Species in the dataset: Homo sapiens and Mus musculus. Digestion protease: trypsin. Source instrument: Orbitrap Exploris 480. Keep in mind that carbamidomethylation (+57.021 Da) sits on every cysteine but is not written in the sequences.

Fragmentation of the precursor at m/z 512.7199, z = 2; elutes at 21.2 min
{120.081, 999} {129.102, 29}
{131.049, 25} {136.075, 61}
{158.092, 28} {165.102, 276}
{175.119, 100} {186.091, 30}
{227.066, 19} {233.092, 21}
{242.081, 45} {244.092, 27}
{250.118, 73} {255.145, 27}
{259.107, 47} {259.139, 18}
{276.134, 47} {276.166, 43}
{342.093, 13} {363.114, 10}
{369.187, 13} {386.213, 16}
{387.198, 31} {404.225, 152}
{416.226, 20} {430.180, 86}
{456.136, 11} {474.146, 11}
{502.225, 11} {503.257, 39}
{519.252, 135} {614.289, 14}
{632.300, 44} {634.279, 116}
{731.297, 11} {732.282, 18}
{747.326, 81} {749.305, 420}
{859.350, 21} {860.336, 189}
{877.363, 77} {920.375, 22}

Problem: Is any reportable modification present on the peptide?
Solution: No.

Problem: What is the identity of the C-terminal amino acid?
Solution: Arginine [R].

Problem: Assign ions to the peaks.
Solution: y1 +R (175.119) | y2 +T (276.166) | y3 +Q (404.225) | y4 +D (519.252) | y5 +D (634.279) | y6 +D (749.305) | y7 +Q (877.363) | b2 +FQ (276.134) | y1-NH3 (158.092) | y2-NH3 (259.139) | y3-H2O (386.213) | y3-NH3 (387.198) | y4-NH3 (502.225) | y6-H2O (731.297) | y6-NH3 (732.282) | y7-H2O (859.350) | y7-NH3 (860.336) | y7-H2O²⁺ (430.180) | b2-NH3 (259.107) | internal QD (244.092) | internal QDDD (474.146) | immonium F (120.081)

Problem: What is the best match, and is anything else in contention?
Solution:
1. FQDDDQTR	very high, 99%

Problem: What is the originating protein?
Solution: DnaJ homolog subfamily C member 11 (DNAJC11, Q9NVH1, Homo sapiens), residues 314 to 321 (not unique: other genes encoding it, 1).

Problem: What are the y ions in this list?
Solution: y1, y2, y3, y4, y5, y6 and y7.